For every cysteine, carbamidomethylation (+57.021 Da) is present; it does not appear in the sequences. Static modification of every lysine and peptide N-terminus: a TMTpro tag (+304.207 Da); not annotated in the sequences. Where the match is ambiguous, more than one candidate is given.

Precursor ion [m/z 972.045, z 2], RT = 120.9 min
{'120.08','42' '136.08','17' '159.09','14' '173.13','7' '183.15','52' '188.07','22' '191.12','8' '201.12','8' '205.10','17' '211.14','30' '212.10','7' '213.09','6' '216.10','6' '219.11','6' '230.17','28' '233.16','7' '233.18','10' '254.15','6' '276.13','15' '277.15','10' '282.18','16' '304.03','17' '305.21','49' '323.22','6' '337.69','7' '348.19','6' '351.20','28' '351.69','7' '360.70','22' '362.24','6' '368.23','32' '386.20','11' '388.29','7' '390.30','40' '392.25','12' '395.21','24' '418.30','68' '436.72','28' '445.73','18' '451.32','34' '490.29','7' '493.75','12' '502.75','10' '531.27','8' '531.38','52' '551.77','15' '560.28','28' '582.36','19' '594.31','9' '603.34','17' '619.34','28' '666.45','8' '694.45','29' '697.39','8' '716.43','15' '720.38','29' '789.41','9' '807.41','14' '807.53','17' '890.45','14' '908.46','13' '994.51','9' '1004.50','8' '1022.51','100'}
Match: ILYLFYEDMK (almost certain)
Modifications: only the fixed ones | Theoretical neutral mass: 1942.0771 Da | Intensity explained: 31% | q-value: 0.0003
Fragment matches: 451.32 y1, 582.36 y2, 697.39 y3, 418.30 b1, 531.38 b2, 694.45 b3, 807.53 b4, 390.30 a1, 666.45 a3, 120.08 Imm-F, 136.08 Imm-Y, 305.21 intact tag

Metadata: Sample species: Rattus norvegicus. Protease for the digest: trypsin. The fragmentation method was HCD, and the measurements were made on Q Exactive HF.